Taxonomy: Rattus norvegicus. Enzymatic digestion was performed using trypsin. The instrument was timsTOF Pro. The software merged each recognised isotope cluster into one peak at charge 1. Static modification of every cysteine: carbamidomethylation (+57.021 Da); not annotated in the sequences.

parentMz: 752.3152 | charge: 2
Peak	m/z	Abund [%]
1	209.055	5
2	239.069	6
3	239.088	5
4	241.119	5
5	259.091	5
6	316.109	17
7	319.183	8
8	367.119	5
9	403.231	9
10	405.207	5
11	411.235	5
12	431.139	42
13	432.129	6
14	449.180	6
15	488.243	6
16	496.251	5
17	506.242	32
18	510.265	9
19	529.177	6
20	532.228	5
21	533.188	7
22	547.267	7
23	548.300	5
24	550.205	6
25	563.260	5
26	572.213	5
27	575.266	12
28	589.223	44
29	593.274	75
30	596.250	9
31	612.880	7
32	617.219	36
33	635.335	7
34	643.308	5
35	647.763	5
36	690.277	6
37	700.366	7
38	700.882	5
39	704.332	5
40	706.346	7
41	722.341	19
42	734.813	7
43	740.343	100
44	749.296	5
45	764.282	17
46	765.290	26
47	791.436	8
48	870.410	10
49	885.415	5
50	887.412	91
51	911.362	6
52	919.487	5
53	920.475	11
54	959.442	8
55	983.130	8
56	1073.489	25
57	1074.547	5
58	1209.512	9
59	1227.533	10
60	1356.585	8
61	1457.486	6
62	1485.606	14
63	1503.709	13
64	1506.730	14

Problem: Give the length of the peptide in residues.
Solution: Length: 12 residues.

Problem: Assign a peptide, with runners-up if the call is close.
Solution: DAEDWFFSKTEE (0.99)

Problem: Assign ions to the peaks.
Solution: 259.091 y(2)-H2O+ | 316.109 b(3)+ | 431.139 b(4)+ | 449.180 DWF internal | 488.243 y(4)-H2O+ | 506.242 y(4)+ | 575.266 y(5)-H2O+ | 589.223 a(5)+ | 593.274 y(5)+ | 596.250 DWFF internal | 617.219 b(5)+ | 722.341 y(6)-H2O+ | 740.343 y(6)+ | 764.282 b(6)+ | 887.412 y(7)+ | 911.362 b(7)+ | 1073.489 y(8)+ | 1209.512 b(10)-H2O+ | 1227.533 b(10)+ | 1356.585 b(11)+

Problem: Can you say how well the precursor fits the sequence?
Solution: The calculated value is m/z 752.3174, and the resulting error is -2.9 ppm.

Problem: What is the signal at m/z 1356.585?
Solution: m/z 1356.585 represents b(11)+, namely the first 11 residues (DAEDWFFSKTE), charge 1+.